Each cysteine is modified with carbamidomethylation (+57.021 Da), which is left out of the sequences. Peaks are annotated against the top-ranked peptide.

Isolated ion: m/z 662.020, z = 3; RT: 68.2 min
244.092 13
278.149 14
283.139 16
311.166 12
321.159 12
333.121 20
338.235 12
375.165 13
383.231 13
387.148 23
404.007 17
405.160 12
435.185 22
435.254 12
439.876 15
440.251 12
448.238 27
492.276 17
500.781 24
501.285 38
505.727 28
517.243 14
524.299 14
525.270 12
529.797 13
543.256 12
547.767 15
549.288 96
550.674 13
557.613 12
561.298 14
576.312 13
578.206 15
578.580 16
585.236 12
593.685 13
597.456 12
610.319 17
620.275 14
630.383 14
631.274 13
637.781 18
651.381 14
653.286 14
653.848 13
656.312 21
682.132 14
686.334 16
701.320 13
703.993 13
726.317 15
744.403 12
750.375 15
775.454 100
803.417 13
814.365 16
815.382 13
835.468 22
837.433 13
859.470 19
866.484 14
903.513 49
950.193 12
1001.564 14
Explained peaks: 448.238 y4 | 549.288 y5 +T | 775.454 y7 +II | 903.513 y8 +Q | 500.781 y9++ +P | 517.243 b5 | 814.365 b8 +PAE | 492.276 y9-NH3++ | 750.375 b8-CH4SO | 283.139 internal GPQ
ID: AAINM[Oxidation]PAELGPQIITAETK
Confidence: 0.90
Molecular formula: C86H146N22O29S
Calculated mass: 1983.0347 Da
Bond coverage: 7 of 18
Source protein: Venom factor isoform X1 (LOC106592053, A0ABM3DZ83)
Location: 446-464
Precursor neutral mass: 1983.038 Da
Order not fixed by the main ion series: A1-M5, P6-E8, L9-G10, A16-K19

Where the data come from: The enzyme used for digestion was trypsin. Instrument used: timsTOF Pro.